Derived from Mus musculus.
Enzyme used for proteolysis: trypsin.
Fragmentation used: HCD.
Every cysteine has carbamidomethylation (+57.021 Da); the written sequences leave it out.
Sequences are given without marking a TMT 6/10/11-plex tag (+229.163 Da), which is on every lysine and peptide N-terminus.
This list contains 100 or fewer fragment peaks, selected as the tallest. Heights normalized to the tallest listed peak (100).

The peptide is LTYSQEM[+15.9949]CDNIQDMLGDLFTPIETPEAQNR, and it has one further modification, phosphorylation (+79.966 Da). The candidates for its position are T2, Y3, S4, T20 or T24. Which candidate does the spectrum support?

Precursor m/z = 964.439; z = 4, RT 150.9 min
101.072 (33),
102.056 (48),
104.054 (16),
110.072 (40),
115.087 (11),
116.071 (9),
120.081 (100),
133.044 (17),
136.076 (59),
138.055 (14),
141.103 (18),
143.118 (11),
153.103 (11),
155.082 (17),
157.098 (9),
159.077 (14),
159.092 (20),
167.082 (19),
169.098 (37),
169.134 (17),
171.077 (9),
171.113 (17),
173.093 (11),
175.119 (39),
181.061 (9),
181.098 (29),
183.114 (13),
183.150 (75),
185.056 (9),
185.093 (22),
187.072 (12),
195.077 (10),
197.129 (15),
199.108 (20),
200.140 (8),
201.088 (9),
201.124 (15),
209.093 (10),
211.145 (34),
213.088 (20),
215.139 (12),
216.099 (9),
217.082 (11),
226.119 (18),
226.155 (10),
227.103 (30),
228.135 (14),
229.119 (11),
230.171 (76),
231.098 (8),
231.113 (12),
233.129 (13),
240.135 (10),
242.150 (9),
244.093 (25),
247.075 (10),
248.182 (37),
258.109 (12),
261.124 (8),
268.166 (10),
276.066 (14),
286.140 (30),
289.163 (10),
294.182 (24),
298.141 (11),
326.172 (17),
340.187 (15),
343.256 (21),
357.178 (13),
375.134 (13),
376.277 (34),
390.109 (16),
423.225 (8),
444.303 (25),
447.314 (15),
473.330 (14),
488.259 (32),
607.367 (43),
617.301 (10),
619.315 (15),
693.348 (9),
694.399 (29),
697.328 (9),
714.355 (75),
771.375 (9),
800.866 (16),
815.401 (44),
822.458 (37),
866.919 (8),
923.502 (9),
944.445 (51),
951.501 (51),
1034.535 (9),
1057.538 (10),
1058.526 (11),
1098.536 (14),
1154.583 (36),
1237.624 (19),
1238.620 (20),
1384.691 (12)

Fits T20, not T24: y7 at 815.401, y8 at 944.445 and y10 at 1154.583. A fit to b4 at 694.399, b5 at 822.458 and b6 at 951.501 is obtained with T20 and not with S4. b3 at 607.367, b5 at 822.458 and b6 at 951.501 can be matched with the modification on T20, but not with it on Y3. LTYSQEM[+15.9949]CDNIQDMLGDLFT[+79.9663]PIETPEAQNR, with T20 as the site.

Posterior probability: 0.98
Fragment matches: 101.072 Imm-Q, 102.056 Imm-E, 104.054 Imm-M, 120.081 Imm-F, 133.044 Imm-C(cam), 136.076 Imm-Y, 175.119 y1, 230.171 cleaved tag, 286.140 internal-LGD, 289.163 y2, 298.141 internal-PEA, 340.187 internal-PIE, 343.256 b1, 357.178 internal-IQD, 375.134 internal-QDM, 390.109 internal-CDN, 444.303 b2, 488.259 y4, 607.367 b3, 617.301 y5, 619.315 y11-H3PO4 2+, 694.399 b4, 697.328 y6-NH3, 714.355 y6, 815.401 y7, 822.458 b5, 923.502 a6, 944.445 y8, 951.501 b6, 1034.535 b7-CH4SO, 1057.538 y9, 1098.536 b7, 1154.583 y10, 1237.624 y11-H3PO4, 1238.620 y11-H3PO4 isotope, 1384.691 y12-H3PO4